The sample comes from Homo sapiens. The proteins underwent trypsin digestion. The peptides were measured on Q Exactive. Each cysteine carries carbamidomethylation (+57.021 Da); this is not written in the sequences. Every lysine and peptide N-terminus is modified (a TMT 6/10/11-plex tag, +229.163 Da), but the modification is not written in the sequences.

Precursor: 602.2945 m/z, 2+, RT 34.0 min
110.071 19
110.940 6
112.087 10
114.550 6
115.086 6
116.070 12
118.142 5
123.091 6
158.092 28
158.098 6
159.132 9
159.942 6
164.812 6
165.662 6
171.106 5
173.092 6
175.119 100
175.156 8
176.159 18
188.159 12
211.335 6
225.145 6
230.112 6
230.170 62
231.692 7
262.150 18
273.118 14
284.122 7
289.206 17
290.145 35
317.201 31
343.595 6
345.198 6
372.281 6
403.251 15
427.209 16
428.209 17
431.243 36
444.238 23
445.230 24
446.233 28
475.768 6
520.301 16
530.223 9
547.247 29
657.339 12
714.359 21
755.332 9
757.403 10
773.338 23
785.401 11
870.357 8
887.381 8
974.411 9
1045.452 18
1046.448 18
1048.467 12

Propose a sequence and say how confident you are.
SNPEGAEDR
Estimated probability: 99%

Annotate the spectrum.
imm R-NH3 at 112.087, y1-NH3 at 158.092, y1 at 175.119, whole tag at 230.170, y2-NH3 at 273.118, internal-PEG at 284.122, a1 at 289.206, y2 at 290.145, b1 at 317.201, a2 at 403.251, b2 at 431.243, y5-NH3 at 530.223, y5 at 547.247, b4 at 657.339, b5 at 714.359, y7-H2O at 755.332, a6 at 757.403, y7 at 773.338, b6 at 785.401, y8-NH3 at 870.357, y8 at 887.381

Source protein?
BRISC and BRCA1-A complex member 1 (BABAM1, Q9NWV8), residues 29 to 37.

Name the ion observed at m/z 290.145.
That's y2 at m/z 290.145, in other words the last 2 residues (DR), charge 1+.

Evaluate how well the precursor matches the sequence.
Since the calculated m/z is 602.2938, the error works out to +1.2 ppm.

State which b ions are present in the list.
b1, b2, b4, b5 and b6.